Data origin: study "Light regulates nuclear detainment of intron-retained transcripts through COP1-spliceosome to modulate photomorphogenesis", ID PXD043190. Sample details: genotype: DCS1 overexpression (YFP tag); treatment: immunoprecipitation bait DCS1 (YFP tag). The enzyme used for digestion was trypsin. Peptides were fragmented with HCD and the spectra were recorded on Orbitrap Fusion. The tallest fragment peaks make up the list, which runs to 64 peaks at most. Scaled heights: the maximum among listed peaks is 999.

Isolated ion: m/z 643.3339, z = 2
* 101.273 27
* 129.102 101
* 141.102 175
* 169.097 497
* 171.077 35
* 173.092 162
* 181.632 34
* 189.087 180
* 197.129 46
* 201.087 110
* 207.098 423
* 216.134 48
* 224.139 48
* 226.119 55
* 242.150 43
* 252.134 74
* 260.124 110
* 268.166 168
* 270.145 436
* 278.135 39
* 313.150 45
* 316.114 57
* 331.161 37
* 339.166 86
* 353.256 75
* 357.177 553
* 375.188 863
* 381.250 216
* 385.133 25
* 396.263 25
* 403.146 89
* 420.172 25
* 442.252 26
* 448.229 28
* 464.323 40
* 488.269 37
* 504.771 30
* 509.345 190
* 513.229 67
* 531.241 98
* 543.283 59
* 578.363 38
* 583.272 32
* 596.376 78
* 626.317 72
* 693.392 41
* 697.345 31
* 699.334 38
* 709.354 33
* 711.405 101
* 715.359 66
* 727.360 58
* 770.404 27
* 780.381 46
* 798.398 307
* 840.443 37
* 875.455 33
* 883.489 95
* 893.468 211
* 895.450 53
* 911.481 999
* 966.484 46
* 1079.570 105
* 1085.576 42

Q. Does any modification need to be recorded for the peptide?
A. No, nothing to report.

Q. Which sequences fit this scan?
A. AEDSKPVAIPATS - 0.99

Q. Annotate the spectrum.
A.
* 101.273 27 n/a
* 129.102 101 n/a
* 141.102 175 PA-CO internal
* 169.097 497 PA internal
* 171.077 35 n/a
* 173.092 162 a2
* 181.632 34 n/a
* 189.087 180 y2-H2O
* 197.129 46 PV internal
* 201.087 110 b2
* 207.098 423 y2
* 216.134 48 SK internal
* 224.139 48 n/a
* 226.119 55 n/a
* 242.150 43 n/a
* 252.134 74 PAT-H2O internal
* 260.124 110 y3-H2O
* 268.166 168 PVA internal
* 270.145 436 PAT internal
* 278.135 39 y3
* 313.150 45 DSK-H2O internal
* 316.114 57 b3
* 331.161 37 DSK internal
* 339.166 86 n/a
* 353.256 75 n/a
* 357.177 553 y4-H2O
* 375.188 863 y4
* 381.250 216 PVAI internal
* 385.133 25 b4-H2O
* 396.263 25 KPVA internal
* 403.146 89 b4
* 420.172 25 n/a
* 442.252 26 n/a
* 448.229 28 n/a
* 464.323 40 n/a
* 488.269 37 y5
* 504.771 30 b10²⁺
* 509.345 190 n/a
* 513.229 67 b5-H2O
* 531.241 98 b5
* 543.283 59 n/a
* 578.363 38 n/a
* 583.272 32 n/a
* 596.376 78 n/a
* 626.317 72 n/a
* 693.392 41 n/a
* 697.345 31 n/a
* 699.334 38 n/a
* 709.354 33 b7-H2O
* 711.405 101 n/a
* 715.359 66 n/a
* 727.360 58 b7
* 770.404 27 a8
* 780.381 46 b8-H2O
* 798.398 307 b8
* 840.443 37 n/a
* 875.455 33 n/a
* 883.489 95 a9
* 893.468 211 b9-H2O
* 895.450 53 n/a
* 911.481 999 b9
* 966.484 46 n/a
* 1079.570 105 b11
* 1085.576 42 y11

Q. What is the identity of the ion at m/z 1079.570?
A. m/z 1079.570 is due to b11, that is, the first 11 residues (AEDSKPVAIPA), charge 1+.

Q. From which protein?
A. 26S proteasome non-ATPase regulatory subunit 7 homolog A (RPN8A, O24412), residues 296 to 308 (other genes whose proteins hold it: 2).

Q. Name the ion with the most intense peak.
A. You are looking at b9 at m/z 911.481, which corresponds to the first 9 residues (AEDSKPVAI), charge 1+.